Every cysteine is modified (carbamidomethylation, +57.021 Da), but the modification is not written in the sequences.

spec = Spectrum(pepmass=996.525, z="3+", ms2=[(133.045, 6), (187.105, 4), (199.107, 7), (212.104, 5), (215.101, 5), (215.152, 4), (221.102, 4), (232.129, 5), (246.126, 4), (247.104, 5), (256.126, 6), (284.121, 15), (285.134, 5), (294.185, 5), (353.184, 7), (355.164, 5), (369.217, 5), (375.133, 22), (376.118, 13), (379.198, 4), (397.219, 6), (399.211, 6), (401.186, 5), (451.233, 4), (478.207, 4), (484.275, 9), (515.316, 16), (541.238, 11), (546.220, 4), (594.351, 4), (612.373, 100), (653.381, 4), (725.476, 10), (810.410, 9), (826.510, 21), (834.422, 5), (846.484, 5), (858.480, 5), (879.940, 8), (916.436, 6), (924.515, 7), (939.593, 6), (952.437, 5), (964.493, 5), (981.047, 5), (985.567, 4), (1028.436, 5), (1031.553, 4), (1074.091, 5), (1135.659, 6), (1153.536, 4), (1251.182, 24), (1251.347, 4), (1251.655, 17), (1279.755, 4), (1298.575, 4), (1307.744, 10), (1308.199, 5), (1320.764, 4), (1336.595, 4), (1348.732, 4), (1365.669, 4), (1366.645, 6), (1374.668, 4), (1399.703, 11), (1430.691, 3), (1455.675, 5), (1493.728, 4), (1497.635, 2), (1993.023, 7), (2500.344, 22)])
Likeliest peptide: DVCLPEQADLRWPGASGPVLTLPPGTLK
Confidence in the match: 90%
Other candidates: none close
PTMs: only the fixed ones; Explained intensity: 39%; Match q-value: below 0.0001; Measured neutral mass: 2986.553 Da; Order not shown by the fragments: D1-V2, P5-D9, L10-A15, S16-V19, T21-L22, P24-K28
Marked peaks:
- 133.045: C(cam) immonium
- 187.105: a2
- 215.101: b2
- 353.184: int(PPGT)
- 355.164: int(PEQ)
- 375.133: b3
- 515.316: y5
- 594.351: y6-18
- 612.373: y6
- 826.510: y8
- 939.593: y9
- 1028.436: b9
- 1279.755: y13
- 2500.344: y24

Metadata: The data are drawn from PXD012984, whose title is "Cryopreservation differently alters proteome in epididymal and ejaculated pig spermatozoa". Taxon: Sus scrofa domesticus. The study compares the proteome of fresh and frozen-thawed boar spermatozoa taken from the cauda epididymis and from the ejaculate of the same boars, which differ in how well they survive freezing. Four sperm sources (fresh and frozen-thawed, epididymal and ejaculated) were quantified by SWATH with three technical replicates each. Digestion was done with trypsin. The spectra were recorded on TripleTOF 5600.